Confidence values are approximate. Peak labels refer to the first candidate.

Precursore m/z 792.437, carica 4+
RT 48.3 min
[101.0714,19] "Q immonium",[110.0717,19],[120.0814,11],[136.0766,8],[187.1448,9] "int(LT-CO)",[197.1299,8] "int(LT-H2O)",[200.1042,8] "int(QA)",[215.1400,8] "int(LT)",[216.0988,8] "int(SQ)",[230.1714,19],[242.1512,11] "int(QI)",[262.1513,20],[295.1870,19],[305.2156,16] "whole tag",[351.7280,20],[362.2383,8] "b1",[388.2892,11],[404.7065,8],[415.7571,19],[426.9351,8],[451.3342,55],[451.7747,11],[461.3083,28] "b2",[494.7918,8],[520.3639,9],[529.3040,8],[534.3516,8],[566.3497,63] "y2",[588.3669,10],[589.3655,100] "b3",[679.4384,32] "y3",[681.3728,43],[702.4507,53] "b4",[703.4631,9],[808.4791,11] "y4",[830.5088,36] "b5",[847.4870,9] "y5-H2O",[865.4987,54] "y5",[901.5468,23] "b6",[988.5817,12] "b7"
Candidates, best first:
#1 (+304.21)-GVQIQASSSQAVLTLEGDNVGELDK(+304.21) [0.90]
Elemental formula: C123[13C]14H230N32[15N]4O48
Calculated mass: 3165.7014 Da
Explained intensity: 62%
From protein: Calsyntenin-1 (Clstn1, Q9EPL2)
Location: 576-600
Species: Mus musculus
Residues the ladder does not order: S8-V20, D24-K25

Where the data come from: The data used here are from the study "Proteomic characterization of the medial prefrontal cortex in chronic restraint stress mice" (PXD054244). Sample: Mus musculus. The sample: material: medial prefrontal cortex. Protein digestion was performed with trypsin. The mass spectrometer was Orbitrap Fusion Lumos.